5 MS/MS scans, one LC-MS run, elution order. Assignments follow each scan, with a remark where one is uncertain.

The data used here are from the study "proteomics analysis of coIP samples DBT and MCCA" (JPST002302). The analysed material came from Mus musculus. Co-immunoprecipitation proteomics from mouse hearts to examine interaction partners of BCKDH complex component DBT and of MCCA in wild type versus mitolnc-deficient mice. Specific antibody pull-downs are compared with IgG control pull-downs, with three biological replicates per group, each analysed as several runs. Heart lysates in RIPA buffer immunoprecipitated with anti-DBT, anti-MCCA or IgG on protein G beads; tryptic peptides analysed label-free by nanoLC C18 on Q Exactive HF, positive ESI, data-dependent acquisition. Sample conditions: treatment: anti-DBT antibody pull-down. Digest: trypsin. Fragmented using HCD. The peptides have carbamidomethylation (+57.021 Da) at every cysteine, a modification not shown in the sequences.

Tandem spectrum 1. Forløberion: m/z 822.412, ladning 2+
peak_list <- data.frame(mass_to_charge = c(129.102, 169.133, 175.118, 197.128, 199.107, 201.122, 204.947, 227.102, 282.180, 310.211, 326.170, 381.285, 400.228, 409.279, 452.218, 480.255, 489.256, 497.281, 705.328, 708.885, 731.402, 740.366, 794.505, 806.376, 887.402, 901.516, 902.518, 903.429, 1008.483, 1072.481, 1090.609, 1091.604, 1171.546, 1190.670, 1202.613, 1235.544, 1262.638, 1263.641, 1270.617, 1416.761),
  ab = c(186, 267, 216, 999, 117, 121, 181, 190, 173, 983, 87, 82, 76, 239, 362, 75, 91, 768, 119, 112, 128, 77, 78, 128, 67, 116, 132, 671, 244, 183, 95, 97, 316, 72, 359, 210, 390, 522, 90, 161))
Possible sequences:
1. [+26.0157]-VALVYGQM[+15.9949]NEPPGAR	0.90
Taxon: Mus musculus | Neutral mass: 1642.809 Da
Assigned peaks: b2 = 197.128 | b3 = 310.211 | y5 = 497.281 | y11-CH4SO = 1171.546 | a2 = 169.133 | y10-CH4SO = 1008.483 | b4 = 409.279 | y1 = 175.118 | y11 = 1235.544 | internal EP = 227.102 | y10 = 1072.481 | internal EP-CO = 199.107 | y12-CH4SO = 1270.617 | a4 = 381.285 | y7 = 740.366 | y4 = 400.228 | y5-NH3 = 480.255 | y8 = 887.402

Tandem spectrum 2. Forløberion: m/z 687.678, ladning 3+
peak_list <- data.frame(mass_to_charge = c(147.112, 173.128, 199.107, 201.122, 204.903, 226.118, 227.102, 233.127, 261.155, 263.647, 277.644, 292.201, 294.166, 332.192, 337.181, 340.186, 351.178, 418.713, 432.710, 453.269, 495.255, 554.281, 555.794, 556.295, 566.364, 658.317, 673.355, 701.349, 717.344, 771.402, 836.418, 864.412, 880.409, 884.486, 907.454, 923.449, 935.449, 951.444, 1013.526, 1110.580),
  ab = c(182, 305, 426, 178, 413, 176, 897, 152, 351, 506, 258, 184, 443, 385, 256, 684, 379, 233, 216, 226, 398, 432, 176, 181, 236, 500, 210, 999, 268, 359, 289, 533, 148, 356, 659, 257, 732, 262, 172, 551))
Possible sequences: unidentified
Neutral mass: 2060.012 Da

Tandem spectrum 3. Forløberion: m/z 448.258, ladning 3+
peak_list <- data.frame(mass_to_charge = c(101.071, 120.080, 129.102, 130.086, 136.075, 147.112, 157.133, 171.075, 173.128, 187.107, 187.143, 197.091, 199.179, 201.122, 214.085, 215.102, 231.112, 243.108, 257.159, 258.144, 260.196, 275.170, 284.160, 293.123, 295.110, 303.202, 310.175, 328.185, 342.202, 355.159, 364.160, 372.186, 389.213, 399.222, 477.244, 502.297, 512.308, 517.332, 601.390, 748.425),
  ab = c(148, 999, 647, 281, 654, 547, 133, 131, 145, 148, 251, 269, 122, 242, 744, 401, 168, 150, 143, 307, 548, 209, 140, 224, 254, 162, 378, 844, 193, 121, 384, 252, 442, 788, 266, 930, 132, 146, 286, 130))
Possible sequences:
1. [+26.0157]-TSIAIDTIINQK	0.90
Taxon: Mus musculus | Neutral mass: 1341.752 Da
Assigned peaks: y4 = 502.297 | b3 = 328.185 | b4 = 399.222 | y1-H2O = 129.102 | y1 = 147.112 | y3 = 389.213 | b2 = 215.102 | b3-H2O = 310.175 | y2-NH3 = 258.144 | y1-NH3 = 130.086 | b2-H2O = 197.091 | y3-NH3 = 372.186 | internal SI = 201.122 | y2 = 275.170 | internal NQ = 243.108 | imm Q = 101.071 | a2 = 187.107 | internal SI-CO = 173.128 | y2-H2O = 257.159 | b5 = 512.308

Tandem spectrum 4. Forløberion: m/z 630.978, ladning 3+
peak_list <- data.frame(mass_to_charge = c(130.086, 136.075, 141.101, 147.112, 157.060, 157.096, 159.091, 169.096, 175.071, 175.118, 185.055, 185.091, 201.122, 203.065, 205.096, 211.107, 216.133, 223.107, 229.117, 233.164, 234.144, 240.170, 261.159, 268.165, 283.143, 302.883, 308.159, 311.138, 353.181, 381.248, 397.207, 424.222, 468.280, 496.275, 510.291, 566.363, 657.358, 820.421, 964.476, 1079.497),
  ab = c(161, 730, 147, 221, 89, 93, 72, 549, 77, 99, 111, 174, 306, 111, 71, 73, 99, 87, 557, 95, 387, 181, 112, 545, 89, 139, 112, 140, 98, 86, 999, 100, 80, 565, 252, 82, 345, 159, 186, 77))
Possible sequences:
1. TTPAVLDSDGSYFLYNK	0.25
Neutral mass: 1889.912 Da
Assigned peaks: imm Y = 136.075 | y1 = 147.112 | b2-H2O = 185.091 | y1-NH3 = 130.086 | y2 = 261.159 | y3 = 424.222 | b4-H2O = 353.181

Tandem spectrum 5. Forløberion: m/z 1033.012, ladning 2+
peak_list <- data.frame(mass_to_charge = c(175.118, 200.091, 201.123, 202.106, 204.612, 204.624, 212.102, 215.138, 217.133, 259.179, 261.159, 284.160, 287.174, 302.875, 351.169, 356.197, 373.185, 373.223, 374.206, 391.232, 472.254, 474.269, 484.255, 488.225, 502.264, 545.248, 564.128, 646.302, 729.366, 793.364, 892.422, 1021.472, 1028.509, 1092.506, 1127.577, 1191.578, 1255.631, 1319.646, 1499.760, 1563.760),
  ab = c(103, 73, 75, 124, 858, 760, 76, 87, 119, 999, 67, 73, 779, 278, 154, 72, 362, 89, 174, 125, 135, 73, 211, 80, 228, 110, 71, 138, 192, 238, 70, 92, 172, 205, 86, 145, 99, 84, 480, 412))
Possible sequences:
1. [+26.0157]-FLSQPFQVAEVFTGHM[+15.9949]GK	0.85
Taxon: Mus musculus | Neutral mass: 2064.009 Da
Assigned peaks: a2 = 259.179 | b2 = 287.174 | y14-CH4SO = 1499.760 | y14 = 1563.760 | internal QPF = 373.185 | y7 = 793.364 | b4 = 502.264 | b4-H2O = 484.255 | y10 = 1092.506 | b6-NH3 = 729.366 | b3 = 374.206 | y10-CH4SO = 1028.509 | y3 = 351.169 | y11 = 1191.578 | y6 = 646.302 | internal PFQV = 472.254 | y5 = 545.248 | b11-NH3 = 1255.631 | y9 = 1021.472 | y11-CH4SO = 1127.577 | y12 = 1319.646 | y4 = 488.225 | internal LS = 201.123 | a4 = 474.269 | b3-H2O = 356.197 | y8 = 892.422